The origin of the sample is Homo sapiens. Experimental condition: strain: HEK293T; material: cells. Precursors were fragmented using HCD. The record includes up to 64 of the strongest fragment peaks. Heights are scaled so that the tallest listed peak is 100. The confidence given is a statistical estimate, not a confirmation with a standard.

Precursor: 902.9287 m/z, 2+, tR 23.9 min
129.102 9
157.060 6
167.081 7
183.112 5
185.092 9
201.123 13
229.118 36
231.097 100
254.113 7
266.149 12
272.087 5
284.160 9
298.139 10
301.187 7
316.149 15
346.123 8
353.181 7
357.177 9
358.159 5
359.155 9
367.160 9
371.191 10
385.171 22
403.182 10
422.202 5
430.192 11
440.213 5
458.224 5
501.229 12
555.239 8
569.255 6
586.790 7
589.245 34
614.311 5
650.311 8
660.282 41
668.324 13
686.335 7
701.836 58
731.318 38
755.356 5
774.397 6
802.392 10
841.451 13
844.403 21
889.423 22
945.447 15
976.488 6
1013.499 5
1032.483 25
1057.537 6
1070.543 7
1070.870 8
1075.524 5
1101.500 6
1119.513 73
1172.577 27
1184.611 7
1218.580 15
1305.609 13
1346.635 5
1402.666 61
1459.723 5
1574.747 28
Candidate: LDSSPSVSSTLAAKDDPD
Est. probability: 0.99
PTMs: none
Formula: C74H121N19O33
Calculated monoisotopic mass: 1803.8374 Da
Matched intensity: 75%
Bonds covered: 14 of 17
Protein: Treacle protein (TCOF1, Q13428)
Position in protein: 1225-1242
Precursor neutral mass: 1803.843 Da
Order not fixed by the main ion series: L1-D2, K14-D15, P17-D18
Labelled peaks: 167.081: SP-H2O internal, 185.092: SP internal, 201.123: a2, 229.118: b2, 231.097: y2, 266.149: PSV-H2O internal, 284.160: PSV internal, 298.139: b3-H2O, 316.149: b3, 346.123: y3, 359.155: KDD internal, 371.191: SPSV internal, 385.171: b4-H2O, 403.182: b4, 430.192: AKDD internal, 458.224: PSVSS internal, 569.255: b6-H2O, 589.245: y5, 660.282: y6, 668.324: b7-H2O, 686.335: b7, 701.836: y14²⁺, 731.318: y7, 755.356: b8-H2O, 844.403: y8, 945.447: y9, 1032.483: y10, 1101.500: y11-H2O, 1119.513: y11, 1218.580: y12, 1305.609: y13, 1402.666: y14, 1459.723: b15, 1574.747: b16